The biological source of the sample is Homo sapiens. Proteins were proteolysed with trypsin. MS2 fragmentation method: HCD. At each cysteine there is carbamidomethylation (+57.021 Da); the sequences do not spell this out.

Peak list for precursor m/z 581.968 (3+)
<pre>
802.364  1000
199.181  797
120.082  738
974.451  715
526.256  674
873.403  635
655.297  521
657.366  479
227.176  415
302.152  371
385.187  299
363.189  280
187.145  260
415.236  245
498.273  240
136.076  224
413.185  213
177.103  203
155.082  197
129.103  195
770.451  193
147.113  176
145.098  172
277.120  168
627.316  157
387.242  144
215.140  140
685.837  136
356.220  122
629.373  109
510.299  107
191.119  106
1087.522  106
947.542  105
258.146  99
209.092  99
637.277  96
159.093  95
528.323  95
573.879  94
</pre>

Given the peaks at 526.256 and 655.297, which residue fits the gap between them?
The spacing of 129.041 matches glutamate (E), whose residue mass is 129.043.

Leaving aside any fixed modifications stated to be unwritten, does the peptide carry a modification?
None to report.

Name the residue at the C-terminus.
Lysine, i.e. K.

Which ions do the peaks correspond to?
| m/z | ion |
|---|---|
| 147.113 | y1 +K |
| 363.189 | y3 +SE |
| 526.256 | y4 +Y |
| 655.297 | y5 +E |
| 802.364 | y6 +F |
| 873.403 | y7 +A |
| 974.451 | y8 +T |
| 227.176 | b2 +LI |
| 356.220 | b3 +E |
| 510.299 | b5 +PG |
| 657.366 | b6 +F |
| 770.451 | b7 +L |
| 129.103 | y1-H2O |
| 258.146 | y2-H2O |
| 685.837 | y12-H2O++ |
| 199.181 | a2 |
| 629.373 | a6 |
| 155.082 | int(PG) |
| 187.145 | int(LT-CO) |
| 215.140 | int(LT) |
| 277.120 | int(FE) |
| 302.152 | int(PGF) |
| 415.236 | int(PGFL) |
| 120.082 | imm. F |
| 136.076 | imm. Y |

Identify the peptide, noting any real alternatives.
LIEPGFLTAFEYSEK 99%

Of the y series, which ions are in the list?
y1, y3, y4, y5, y6, y7 and y8.

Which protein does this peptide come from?
Meiotic recombination protein DMC1/LIM15 homolog (DMC1, Q14565), residues 80 to 94.

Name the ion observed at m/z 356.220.
m/z 356.220 corresponds to b3, i.e. the first 3 residues (LIE), charge 1+.

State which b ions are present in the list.
b2, b3, b5, b6 and b7.